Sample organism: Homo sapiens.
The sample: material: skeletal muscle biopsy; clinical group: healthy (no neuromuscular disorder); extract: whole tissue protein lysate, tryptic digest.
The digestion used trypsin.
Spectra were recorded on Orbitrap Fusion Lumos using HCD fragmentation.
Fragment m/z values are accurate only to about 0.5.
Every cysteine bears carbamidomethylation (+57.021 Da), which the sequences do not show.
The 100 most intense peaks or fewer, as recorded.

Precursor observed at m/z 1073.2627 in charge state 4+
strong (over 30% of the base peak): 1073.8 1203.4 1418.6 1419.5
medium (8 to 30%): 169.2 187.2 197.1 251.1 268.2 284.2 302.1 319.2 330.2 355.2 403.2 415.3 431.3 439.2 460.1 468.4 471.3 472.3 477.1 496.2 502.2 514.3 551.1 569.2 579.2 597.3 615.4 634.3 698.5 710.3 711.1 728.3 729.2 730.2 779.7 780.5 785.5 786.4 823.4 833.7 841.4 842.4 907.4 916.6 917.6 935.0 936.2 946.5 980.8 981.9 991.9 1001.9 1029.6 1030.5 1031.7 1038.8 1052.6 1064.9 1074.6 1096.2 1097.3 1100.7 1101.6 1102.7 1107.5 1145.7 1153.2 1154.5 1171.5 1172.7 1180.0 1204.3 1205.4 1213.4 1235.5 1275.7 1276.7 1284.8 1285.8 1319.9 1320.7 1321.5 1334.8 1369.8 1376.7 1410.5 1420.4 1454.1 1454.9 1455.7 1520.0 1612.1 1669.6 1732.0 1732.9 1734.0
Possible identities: {"DYCGTMIIDGEEAPVAYTLDDTKPEGNYAAIMGFILAHK": 0.99}
PTMs: only the fixed ones | Monoisotopic mass: 4289.0007 Da | Matched intensity: 35% | Backbone bonds with an ion: 20 of 38 | From protein: Amine oxidase [flavin-containing] B (MAOB, P27338) | Location: 310-348 | Protein's organism: Homo sapiens | Residues whose order the peaks leave open: D1-C3, I8-E12, V15-Y17, T18-L19, D21-K23, P24-N27, Y28-A29, G33-I35, H38-K39
Peak annotations:
ion	m/z
a2+	251.1
y2+	284.2
y3+	355.2
b3+	439.2
y4+	468.4
b4+	496.2
a5+	569.2
b5+	597.3
b6-H2O+	710.3
b6+	728.3
b6+ iso1	729.2
y7+	785.5
y7+ iso1	786.4
b7+	841.4
b7+ iso1	842.4
y8+	916.6
y9+	1029.6
y9+ iso1	1030.5
y19++	1038.8
y20++	1096.2
y10+	1100.7
y22++	1203.4
y23++ or y36+++	1284.8
y12+	1334.8
y25++	1369.8
y26++	1418.6
y27++	1454.1
y16+	1732.0
y16+ iso1	1732.9